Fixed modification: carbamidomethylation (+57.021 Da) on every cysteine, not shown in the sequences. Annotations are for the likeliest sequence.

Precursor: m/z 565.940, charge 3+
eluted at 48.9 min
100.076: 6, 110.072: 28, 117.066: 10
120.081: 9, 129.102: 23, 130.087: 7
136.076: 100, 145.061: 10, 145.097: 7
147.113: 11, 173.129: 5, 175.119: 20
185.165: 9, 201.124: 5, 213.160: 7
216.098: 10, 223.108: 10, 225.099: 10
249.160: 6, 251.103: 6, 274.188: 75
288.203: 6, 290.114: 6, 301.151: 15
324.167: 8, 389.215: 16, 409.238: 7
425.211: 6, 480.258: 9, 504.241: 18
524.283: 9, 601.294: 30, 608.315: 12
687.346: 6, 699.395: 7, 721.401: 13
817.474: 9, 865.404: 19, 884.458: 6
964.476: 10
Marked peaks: {"imm. H": 110.072, "a2": 117.066, "imm. Y": 136.076, "b2": 145.061, "int(SL-CO)": 173.129, "y1": 175.119, "int(SL)": 201.124, "int(SY-CO)": 223.108, "int(SH)": 225.099, "int(SY)": 251.103, "y2": 274.188, "b3-H2O": 290.114, "y5++": 301.151, "int(SHV)": 324.167, "y3": 389.215, "int(SLSH)": 425.211, "y4": 504.241, "y5": 601.294, "y7": 865.404, "y8": 964.476}
Call: GSYSLSHVYTPN[Deamidated]DVR
Certainty: confident
Chemical formula: C74H110N20O26
Calculated monoisotopic mass: 1694.7900 Da
Matched intensity: 69%
Protein match: Beta-hexosaminidase subunit beta (HEXB, P07686)
Taxon: Homo sapiens

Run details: The biological material was derived from Homo sapiens. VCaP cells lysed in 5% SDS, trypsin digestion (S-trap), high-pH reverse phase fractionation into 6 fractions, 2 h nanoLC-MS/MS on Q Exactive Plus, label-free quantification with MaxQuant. Sample conditions: strain: VCaP; material: prostate cancer cell line. Digestion was done with trypsin. Mass spectrometer: Q Exactive Plus. Fragmentation method: HCD.